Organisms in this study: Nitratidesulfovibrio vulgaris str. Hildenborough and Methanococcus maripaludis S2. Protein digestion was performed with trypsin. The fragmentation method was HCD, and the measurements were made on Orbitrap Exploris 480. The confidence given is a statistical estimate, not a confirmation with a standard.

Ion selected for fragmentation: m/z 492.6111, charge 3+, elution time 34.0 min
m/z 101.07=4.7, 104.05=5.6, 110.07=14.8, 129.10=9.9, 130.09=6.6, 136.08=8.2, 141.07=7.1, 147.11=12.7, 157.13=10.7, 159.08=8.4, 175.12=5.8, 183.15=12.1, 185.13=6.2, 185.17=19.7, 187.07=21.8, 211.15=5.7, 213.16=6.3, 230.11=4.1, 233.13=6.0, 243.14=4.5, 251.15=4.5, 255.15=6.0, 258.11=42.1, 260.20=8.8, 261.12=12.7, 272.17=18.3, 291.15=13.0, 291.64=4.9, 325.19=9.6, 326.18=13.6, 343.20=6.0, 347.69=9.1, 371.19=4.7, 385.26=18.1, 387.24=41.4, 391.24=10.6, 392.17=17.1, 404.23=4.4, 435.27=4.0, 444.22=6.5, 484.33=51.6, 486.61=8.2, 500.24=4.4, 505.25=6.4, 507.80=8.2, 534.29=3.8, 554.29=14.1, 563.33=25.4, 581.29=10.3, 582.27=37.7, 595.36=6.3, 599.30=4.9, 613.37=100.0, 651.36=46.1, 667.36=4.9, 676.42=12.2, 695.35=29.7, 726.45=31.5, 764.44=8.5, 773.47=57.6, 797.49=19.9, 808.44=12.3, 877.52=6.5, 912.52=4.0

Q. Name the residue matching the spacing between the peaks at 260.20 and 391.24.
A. The two peaks differ by 131.04; this matches methionine (M), residue mass 131.04.

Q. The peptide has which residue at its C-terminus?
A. Residue: lysine (K).

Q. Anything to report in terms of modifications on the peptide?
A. No modifications to list.

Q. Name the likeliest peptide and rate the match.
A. QGYIHLLPYMLK (almost certain)

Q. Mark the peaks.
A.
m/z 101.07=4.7 a1, 104.05=5.6 M immonium, 110.07=14.8 H immonium, 129.10=9.9 y1-H2O, 130.09=6.6 y1-NH3, 136.08=8.2 Y immonium, 141.07=7.1 ?, 147.11=12.7 y1, 157.13=10.7 ?, 159.08=8.4 ?, 175.12=5.8 ?, 183.15=12.1 ?, 185.13=6.2 ?, 185.17=19.7 ?, 187.07=21.8 ?, 211.15=5.7 ?, 213.16=6.3 ?, 230.11=4.1 ?, 233.13=6.0 ?, 243.14=4.5 ?, 251.15=4.5 ?, 255.15=6.0 ?, 258.11=42.1 ?, 260.20=8.8 y2, 261.12=12.7 ?, 272.17=18.3 ?, 291.15=13.0 b5-H2O²⁺, 291.64=4.9 ?, 325.19=9.6 ?, 326.18=13.6 y5²⁺, 343.20=6.0 ?, 347.69=9.1 b6-H2O²⁺, 371.19=4.7 ?, 385.26=18.1 ?, 387.24=41.4 ?, 391.24=10.6 y3, 392.17=17.1 int PYM, 404.23=4.4 b7-H2O²⁺, 435.27=4.0 ?, 444.22=6.5 b4-H2O, 484.33=51.6 ?, 486.61=8.2 precursor-H2O³⁺, 500.24=4.4 ?, 505.25=6.4 int LPYM, 507.80=8.2 y8²⁺, 534.29=3.8 b9-H2O²⁺, 554.29=14.1 ?, 563.33=25.4 ?, 581.29=10.3 b5-H2O, 582.27=37.7 b5-NH3, 595.36=6.3 ?, 599.30=4.9 b5, 613.37=100.0 ?, 651.36=46.1 y5, 667.36=4.9 ?, 676.42=12.2 ?, 695.35=29.7 b6-NH3, 726.45=31.5 ?, 764.44=8.5 y6, 773.47=57.6 ?, 797.49=19.9 ?, 808.44=12.3 b7-NH3, 877.52=6.5 y7, 912.52=4.0 ?
Apparently also in the isolation window: IVPIQFLR, charge 2, m/z 493.32; its peaks: y1 175.12, b2 213.16, y3 435.27, y4 563.33, y5 676.42, y6 773.47